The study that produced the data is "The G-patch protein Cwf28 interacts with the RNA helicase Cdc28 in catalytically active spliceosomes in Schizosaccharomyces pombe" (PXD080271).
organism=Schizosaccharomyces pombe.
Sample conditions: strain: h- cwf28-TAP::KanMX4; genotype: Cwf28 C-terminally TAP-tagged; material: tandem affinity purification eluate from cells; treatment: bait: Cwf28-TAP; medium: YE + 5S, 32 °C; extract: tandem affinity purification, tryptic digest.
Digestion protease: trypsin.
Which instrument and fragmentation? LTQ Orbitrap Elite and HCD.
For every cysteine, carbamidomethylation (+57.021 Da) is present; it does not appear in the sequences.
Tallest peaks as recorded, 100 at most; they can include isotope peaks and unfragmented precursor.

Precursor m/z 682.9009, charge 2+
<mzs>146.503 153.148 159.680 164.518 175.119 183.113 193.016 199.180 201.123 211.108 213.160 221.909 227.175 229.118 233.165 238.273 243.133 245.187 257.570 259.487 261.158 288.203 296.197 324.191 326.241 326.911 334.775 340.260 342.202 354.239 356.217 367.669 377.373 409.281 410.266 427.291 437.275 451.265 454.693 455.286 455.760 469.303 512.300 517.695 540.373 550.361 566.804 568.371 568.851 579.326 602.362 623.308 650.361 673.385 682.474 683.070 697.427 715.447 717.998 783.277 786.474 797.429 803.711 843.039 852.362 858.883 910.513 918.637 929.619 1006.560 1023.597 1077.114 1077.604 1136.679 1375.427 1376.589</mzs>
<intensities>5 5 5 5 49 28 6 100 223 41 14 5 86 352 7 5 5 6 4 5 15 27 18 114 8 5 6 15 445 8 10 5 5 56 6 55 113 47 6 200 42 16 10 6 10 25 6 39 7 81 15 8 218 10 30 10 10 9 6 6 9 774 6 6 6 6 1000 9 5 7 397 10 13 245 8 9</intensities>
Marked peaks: 175.12 y1 | 199.18 LI-CO internal | 201.12 a2 | 211.11 b2-H2O | 213.16 VL internal | 227.18 LI internal | 229.12 b2 | 233.17 IF-CO internal | 261.16 IF internal | 288.20 y2 | 324.19 b3-H2O | 326.24 VLI internal | 340.26 LII internal | 342.20 b3 | 427.29 a4 | 437.28 b4-H2O | 451.27 y3 | 455.29 b4 | 455.76 y7^2 | 512.30 y8^2 | 540.37 a5 | 550.36 b5-H2O | 568.37 b5 | 579.33 y4 | 650.36 y5 | 697.43 b6-H2O | 786.47 b7 | 797.43 y6 | 910.51 y7 | 1023.60 y8 | 1136.68 y9
Candidate sequences:
1. EVLIIFAQYLR (confident)
Molecular formula: C66H105N15O16 | Monoisotopic mass: 1363.7864 Da | Matched intensity: 92% | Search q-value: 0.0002 | Source protein: Elongator complex protein 1 (elp1, O59704) | Measured neutral mass: 1363.787 Da | Order not shown by the fragments: E1-V2